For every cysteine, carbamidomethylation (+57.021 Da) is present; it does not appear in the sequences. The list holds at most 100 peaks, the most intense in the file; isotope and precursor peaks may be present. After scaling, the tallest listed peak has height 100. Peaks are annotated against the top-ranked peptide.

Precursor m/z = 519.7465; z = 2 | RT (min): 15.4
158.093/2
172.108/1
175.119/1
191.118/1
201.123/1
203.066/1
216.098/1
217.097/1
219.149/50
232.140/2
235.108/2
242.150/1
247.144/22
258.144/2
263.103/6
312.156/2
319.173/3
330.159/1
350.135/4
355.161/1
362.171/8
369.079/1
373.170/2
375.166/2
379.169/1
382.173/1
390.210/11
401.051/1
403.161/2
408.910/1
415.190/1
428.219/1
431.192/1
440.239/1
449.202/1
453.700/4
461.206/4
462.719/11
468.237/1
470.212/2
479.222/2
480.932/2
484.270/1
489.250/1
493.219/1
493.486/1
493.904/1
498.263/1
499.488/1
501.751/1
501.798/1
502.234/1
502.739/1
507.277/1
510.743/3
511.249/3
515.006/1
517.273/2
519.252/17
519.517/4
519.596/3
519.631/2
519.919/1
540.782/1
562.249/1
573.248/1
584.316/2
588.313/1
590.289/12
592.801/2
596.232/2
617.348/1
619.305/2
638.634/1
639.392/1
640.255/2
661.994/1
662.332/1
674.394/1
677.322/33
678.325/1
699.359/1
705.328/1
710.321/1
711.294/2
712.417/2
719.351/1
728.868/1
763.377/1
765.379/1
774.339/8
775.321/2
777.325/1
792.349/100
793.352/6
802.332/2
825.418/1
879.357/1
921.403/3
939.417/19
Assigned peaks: 792.349 y8 | 219.149 a2 | 677.322 y7 | 247.144 b2 | 939.417 y9 | 590.289 y6 | 390.210 y4 | 774.339 y8-H2O | 362.171 b3 | 793.352 y8 13C | 263.103 internal FD | 461.206 y9-H2O++ | 350.135 internal FDS | 319.173 y3 | 511.249 precursor-H2O++ 13C | 510.743 precursor-H2O++ | 921.403 y9-H2O | 232.140 y2 | 470.212 y9++ | 775.321 y8-NH3 | 158.093 y1-NH3 | 235.108 internal FD-CO | 678.325 y7 13C | 330.159 y7-H2O++ | 175.119 y1 | 431.192 b4-H2O | 216.098 internal ASG | 502.234 b5-H2O | 203.066 internal DS | 449.202 b4
Leading candidate: VFDSAEASGR - 0.99
Formula: C43H67N13O17
Calculated monoisotopic mass: 1037.4778 Da
Mass error: +0.6 ppm
Explained intensity: 72%
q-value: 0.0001
Residues the ladder does not order: A5-E6

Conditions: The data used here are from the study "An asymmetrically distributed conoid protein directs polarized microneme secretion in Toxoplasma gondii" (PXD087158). The specimen is from Toxoplasma gondii ME49. Conditions of this sample: extract: streptavidin enrichment of biotinylated proteins, in-gel tryptic digest. Digestion: trypsin.